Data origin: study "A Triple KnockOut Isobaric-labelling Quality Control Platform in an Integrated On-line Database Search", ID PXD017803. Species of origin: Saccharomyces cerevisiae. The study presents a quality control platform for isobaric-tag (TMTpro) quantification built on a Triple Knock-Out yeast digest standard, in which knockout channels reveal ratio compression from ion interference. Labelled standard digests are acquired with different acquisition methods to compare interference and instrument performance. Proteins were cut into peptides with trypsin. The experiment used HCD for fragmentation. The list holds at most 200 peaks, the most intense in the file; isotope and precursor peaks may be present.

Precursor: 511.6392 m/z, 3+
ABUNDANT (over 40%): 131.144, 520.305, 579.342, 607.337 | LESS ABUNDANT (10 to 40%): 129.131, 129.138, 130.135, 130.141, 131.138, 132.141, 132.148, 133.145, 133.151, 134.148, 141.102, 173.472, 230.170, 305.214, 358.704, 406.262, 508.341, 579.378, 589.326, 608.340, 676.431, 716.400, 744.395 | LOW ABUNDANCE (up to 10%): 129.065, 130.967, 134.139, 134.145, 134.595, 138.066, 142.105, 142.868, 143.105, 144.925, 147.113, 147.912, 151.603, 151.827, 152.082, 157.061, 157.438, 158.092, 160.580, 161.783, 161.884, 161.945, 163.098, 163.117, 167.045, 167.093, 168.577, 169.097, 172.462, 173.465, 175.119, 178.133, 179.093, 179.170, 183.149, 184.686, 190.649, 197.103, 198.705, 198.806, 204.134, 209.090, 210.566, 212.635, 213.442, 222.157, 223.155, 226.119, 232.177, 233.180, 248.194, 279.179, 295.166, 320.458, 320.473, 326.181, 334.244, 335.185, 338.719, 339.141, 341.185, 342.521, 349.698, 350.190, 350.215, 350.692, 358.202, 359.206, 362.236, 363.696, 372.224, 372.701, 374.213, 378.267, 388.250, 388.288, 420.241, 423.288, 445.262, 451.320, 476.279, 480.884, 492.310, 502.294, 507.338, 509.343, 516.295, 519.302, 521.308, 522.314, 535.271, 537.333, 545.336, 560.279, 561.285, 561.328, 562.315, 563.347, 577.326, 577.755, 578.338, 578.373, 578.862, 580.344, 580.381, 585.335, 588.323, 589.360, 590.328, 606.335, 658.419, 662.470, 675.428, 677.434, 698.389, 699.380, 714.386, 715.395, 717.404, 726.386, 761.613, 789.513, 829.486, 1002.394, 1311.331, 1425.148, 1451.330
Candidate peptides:
1. [iTRAQ8plex]-TNSHLPAGK[iTRAQ8plex] [very high, 99%]
Modifications: an iTRAQ 8-plex tag on the N-terminus and an iTRAQ 8-plex tag on K9
Chemical formula: C53[13C]14H113N19[15N]2O19
Calculated monoisotopic mass: 1531.8932 Da
Precursor error: +1.7 ppm
Share of listed intensity explained: 46%
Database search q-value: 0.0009
From protein: Fatty acid synthase subunit beta (FAS1, P07149)
Protein positions: 356-364
Explained peaks: 129.07 -> internal-AG, 141.10 -> internal-PA-CO, 142.11 -> internal-PA-CO isotope, 169.10 -> internal-PA, 226.12 -> internal-PAG, 305.21 -> intact tag, 338.72 -> y4(2+), 339.14 -> internal-NSH, 363.70 -> b4-H2O(2+), 372.70 -> b4(2+), 378.27 -> a1, 406.26 -> b1, 420.24 -> b5-H2O(2+), 451.32 -> y1, 492.31 -> a2, 502.29 -> b2-H2O, 508.34 -> y2, 509.34 -> y2 isotope, 520.31 -> b2, 521.31 -> b2 isotope, 522.31 -> b2 2nd isotope, 579.34 -> a3, 579.38 -> y3, 580.34 -> a3 isotope, 580.38 -> y3 isotope, 589.33 -> b3-H2O, 590.33 -> b3-H2O isotope, 607.34 -> b3, 608.34 -> b3 isotope, 658.42 -> y4-H2O, 676.43 -> y4, 677.43 -> y4 isotope, 716.40 -> a4, 717.40 -> a4 isotope, 726.39 -> b4-H2O, 744.40 -> b4, 789.51 -> y5